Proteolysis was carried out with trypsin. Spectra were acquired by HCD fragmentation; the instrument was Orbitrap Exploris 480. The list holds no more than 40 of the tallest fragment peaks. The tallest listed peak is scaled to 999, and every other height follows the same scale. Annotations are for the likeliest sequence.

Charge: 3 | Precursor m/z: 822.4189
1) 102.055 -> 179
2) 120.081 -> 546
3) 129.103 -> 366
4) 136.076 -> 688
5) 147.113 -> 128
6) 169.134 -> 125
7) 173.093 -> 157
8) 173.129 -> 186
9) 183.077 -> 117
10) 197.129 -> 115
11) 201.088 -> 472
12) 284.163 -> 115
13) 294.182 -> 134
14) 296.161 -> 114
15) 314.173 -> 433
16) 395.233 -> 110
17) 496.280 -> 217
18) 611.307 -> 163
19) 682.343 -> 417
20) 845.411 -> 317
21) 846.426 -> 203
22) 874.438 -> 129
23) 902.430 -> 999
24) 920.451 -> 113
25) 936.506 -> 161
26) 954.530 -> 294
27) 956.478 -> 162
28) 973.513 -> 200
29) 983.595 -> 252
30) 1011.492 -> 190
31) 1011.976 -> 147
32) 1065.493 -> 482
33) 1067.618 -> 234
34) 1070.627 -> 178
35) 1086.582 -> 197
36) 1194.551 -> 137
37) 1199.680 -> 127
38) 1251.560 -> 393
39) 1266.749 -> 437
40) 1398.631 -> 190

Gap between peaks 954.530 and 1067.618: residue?
The step is 113.088; leucine or isoleucine (L/I) has residue mass 113.084 and matches it.

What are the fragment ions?
* 102.055 = a1
* 120.081 = imm(F)
* 129.103 = y1-H2O
* 136.076 = imm(Y)
* 147.113 = y1
* 173.093 = a2
* 183.077 = b2-H2O
* 201.088 = b2
* 294.182 = y2
* 296.161 = b3-H2O
* 314.173 = b3
* 395.233 = y3
* 496.280 = y4
* 611.307 = y5
* 682.343 = y6
* 845.411 = y7
* 902.430 = y8
* 920.451 = y16²⁺
* 954.530 = b9
* 1011.492 = y18-NH3²⁺
* 1065.493 = y9
* 1067.618 = b10
* 1251.560 = y11
* 1398.631 = y12

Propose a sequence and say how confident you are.
EALLQAAKELFGEYGYADTTFK [0.99]
Likely interfering peptide: SLGKLDEMVLLPVSPVVLSAELR (3+, m/z 822.48): b8 874.438, b9 973.513, y9 983.595, y10 1070.627, b11 1199.680, y12 1266.749